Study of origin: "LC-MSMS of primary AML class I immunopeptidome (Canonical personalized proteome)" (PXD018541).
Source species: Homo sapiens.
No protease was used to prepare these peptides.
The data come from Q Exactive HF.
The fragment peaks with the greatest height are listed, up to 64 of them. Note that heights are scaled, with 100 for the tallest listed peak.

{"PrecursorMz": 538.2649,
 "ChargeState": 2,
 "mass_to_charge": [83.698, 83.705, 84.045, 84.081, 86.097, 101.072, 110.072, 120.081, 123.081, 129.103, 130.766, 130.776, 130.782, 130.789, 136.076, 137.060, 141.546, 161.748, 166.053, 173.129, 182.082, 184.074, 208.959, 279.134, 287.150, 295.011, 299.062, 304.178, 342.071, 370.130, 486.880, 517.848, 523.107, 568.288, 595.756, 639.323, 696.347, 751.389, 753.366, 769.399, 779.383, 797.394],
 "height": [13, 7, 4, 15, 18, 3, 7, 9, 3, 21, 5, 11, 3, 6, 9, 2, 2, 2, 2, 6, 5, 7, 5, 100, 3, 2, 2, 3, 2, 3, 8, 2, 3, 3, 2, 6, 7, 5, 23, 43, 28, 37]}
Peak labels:
y1 182.082
y2 279.134
b2 304.178
b4 568.288
b5 639.323
b6 696.347
b7 797.394
b2-NH3 287.150
b7-H2O 779.383
a7 769.399
immonium F 120.081
immonium Y 136.076
Assignment: FRYTAGTPY - almost certain, 99%
Modified residues: none
Monoisotopic mass: 1074.5134 Da
Precursor error: +1.7 ppm
Explained intensity: 56%
From protein: Protein FAM168A (FAM168A, Q92567)